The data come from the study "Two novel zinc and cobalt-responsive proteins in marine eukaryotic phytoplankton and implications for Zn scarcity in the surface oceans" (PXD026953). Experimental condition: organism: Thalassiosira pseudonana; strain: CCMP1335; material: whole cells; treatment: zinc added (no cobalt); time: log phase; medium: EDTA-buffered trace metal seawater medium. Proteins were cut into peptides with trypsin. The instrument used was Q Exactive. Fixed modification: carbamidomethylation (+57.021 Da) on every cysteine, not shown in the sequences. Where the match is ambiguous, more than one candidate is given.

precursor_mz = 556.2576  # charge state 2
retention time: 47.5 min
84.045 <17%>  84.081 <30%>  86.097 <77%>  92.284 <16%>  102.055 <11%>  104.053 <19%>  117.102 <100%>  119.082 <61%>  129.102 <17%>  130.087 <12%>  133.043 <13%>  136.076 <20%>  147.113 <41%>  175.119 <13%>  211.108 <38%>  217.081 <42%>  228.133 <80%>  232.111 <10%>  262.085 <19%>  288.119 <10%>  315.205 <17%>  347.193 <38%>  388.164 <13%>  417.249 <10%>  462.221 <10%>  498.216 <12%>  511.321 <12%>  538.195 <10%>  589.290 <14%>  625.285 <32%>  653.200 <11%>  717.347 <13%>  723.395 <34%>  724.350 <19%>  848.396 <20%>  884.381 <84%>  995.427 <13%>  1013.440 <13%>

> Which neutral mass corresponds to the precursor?
1110.501 Da = 2 × (m/z − 1.00728).

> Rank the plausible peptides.
VQCVYDAEK
Posterior probability: 0.99

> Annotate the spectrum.
| m/z | ion |
|---|---|
| 84.045 | imm(E-H2O) |
| 84.081 | imm(K-NH3) |
| 102.055 | imm(E) |
| 129.102 | y1-H2O |
| 130.087 | y1-NH3 |
| 133.043 | imm(C(cam)) |
| 136.076 | imm(Y) |
| 147.113 | y1 |
| 211.108 | b2-NH3 |
| 228.133 | b2 |
| 347.193 | y3 |
| 388.164 | b3 |
| 462.221 | y4 |
| 498.216 | y8-NH3(2+) |
| 538.195 | int CVYD |
| 625.285 | y5 |
| 724.350 | y6 |
| 884.381 | y7 |

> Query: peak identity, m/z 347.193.
The peak at m/z 347.193 is y3: the last 3 residues (AEK), charge 1+.

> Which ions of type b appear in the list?
b2 and b3.

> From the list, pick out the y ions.
y1, y3, y4, y5, y6 and y7.

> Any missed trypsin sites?
Missed cleavages: none.